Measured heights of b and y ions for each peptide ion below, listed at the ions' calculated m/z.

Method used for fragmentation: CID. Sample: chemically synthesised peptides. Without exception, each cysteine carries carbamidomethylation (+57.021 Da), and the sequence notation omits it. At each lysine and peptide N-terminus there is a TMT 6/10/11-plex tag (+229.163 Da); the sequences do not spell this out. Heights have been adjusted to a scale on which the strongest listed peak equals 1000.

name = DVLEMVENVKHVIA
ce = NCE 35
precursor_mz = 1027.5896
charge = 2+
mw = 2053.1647
#m/z	intensità	assegnazione
345.197	100	b1
439.266	40	y4
444.266	70	b2
557.350	70	b3
619.377	10	y9^2
686.392	150	b4
796.524	160	y5
805.961	40	y12^2
808.460	230	b10^2
817.433	180	b5
855.495	70	y13^2
876.990	850	b11^2
895.593	90	y6
916.501	110	b6
926.524	1000	b12^2
983.066	1000	b13^2
1009.636	580	y7
1045.544	80	b7
1138.678	60	y8
1159.587	100	b8
1237.747	60	y9
1258.655	80	b9
1368.787	130	y10
1610.914	20	y12
1615.913	80	b10
1709.982	30	y13
1752.972	10	b11

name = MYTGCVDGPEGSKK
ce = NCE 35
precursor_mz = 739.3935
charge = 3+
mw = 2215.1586
#m/z	intensità	assegnazione
361.211	20	b1
376.276	30	y1
439.297	80	y4^2
503.818	10	y5^2
524.274	20	b2
552.345	40	y6^2
580.856	1000	y7^2
625.322	20	b3
638.369	30	y8^2
687.903	30	y9^2
796.429	30	y11^2
842.374	10	b5
846.953	40	y12^2
877.587	20	y4
928.485	30	y13^2
941.442	20	b6
1006.630	20	y5
1056.469	320	b7
1113.491	10	b8
1160.704	20	y7
1339.586	10	b10

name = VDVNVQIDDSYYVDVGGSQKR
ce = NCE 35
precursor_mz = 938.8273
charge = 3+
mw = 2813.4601
#m/z	intensità	assegnazione
329.239	75	b1
330.721	25	y3^2
402.748	50	y5^2
431.259	50	y6^2
444.266	250	b2
480.793	1000	y7^2
538.307	25	y8^2
543.334	100	b3
587.841	50	y9^2
657.377	250	b4
660.435	50	y3
669.372	175	y10^2
747.467	25	y4
750.904	50	y11^2
756.445	200	b5
794.420	875	y12^2
804.489	125	y5
851.934	300	y13^2
861.510	275	y6
884.504	375	b6
909.447	250	y14^2
960.579	175	y7
965.989	100	y15^2
997.588	100	b7
1030.018	100	y16^2
1075.606	175	y8
1079.552	100	y17^2
1112.615	300	b8
1136.574	50	y18^2
1174.674	150	y9
1186.108	525	y19^2
1227.642	350	b9
1243.622	250	y20^2
1314.674	75	b10
1320.682	225	b20^2
1337.737	100	y10
1477.737	50	b11
1500.801	50	y11
1587.833	25	y12
1640.801	75	b12
1702.860	75	y13
1739.869	25	b13
1854.896	250	b14

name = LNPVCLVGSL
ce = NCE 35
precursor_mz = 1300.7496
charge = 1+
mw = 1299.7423
#m/z	intensità	assegnazione
457.297	140	b2
554.350	50	b3
648.339	10	y6
653.418	160	b4
813.449	320	b5
844.460	50	y8
926.533	610	b6
958.503	30	y9
1025.602	1000	b7
1082.623	320	b8
1169.655	400	b9